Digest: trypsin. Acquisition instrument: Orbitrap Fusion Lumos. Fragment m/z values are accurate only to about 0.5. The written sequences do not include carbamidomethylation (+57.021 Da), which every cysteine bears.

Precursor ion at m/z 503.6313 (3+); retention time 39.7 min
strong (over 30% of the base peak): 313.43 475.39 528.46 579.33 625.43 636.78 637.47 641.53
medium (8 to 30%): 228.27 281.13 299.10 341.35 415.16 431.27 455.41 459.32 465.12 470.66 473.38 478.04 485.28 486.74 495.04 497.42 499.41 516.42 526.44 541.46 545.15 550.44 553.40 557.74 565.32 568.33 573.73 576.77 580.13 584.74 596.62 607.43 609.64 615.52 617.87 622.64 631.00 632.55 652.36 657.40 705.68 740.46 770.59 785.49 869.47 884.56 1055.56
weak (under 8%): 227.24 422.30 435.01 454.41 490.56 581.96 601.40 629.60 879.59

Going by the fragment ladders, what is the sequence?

The precursor sits at m/z 503.6313 with charge 3+, so the neutral mass is 1507.872 Da.

y series, read from the C-terminus, beginning at water plus a proton (19.018):
y? 431.27: +412.25 = a gap that this step does not resolve
y? 625.43: +194.16 = a gap (could be G + H, or P + P, in either order)
y? 740.46: +115.03 = D
y? 869.47: +129.01 = E
y? 1055.56: +186.09 = a gap (could be W, or A + D, or E + G, or S + V, in either order)
From: last y ion; to: whole peptide (MH+); difference: 453.32 = a gap that this step does not resolve

b series, read from the N-terminus, beginning at a proton (1.007):
b2 228.27: +227.26 = a gap (could be A + R, or K/Q + V, or L/I + N, in either order)
b3 341.35: +113.08 = L/I
b4 454.41: +113.06 = L/I
b5 541.46: +87.05 = S
b? 884.56: +343.10 = a gap that this step does not resolve

From b 541.46, y 869.47 and the neutral mass: 98.96 = V

Reading, N- to C-terminus: {227.26}LLSVED{194.16}{412.25} (unresolved stretches are given as masses). I and L are not distinguished.

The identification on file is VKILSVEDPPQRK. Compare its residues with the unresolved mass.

Gap 227.26 -> VK (227.163)
Gap 194.16 -> PP (194.106)
Gap 412.25 -> QRK (412.255)
Calculated mass 1507.872 Da; observed 1507.872 Da.

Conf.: almost certain
Peaks accounted for: 431.27: y3, 625.43: y5, 740.46: y6, 869.47: y7, 1055.56: y9, 584.74: y10²⁺, 641.53: y11²⁺, 705.68: y12²⁺, 228.27: b2, 341.35: b3, 454.41: b4, 541.46: b5, 884.56: b8, 607.43: y5-H2O, 313.43: a3 or y5²⁺, 528.46: y4 or y9²⁺